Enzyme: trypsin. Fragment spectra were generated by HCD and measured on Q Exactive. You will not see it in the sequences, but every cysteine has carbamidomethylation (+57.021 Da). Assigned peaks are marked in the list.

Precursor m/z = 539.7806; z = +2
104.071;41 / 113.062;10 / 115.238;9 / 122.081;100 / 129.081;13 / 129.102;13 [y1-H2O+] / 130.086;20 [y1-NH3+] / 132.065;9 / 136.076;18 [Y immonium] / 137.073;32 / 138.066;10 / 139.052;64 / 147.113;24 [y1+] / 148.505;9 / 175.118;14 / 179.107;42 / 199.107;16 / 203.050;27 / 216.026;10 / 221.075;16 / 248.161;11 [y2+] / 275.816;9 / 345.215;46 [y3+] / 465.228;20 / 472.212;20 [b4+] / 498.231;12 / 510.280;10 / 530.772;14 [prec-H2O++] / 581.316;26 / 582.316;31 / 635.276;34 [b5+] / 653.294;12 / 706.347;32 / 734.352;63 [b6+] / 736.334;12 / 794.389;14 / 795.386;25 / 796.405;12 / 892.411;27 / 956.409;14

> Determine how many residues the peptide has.
Length: 9 residues.

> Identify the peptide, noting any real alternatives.
RADEYVPTK
How sure: very strong, 99%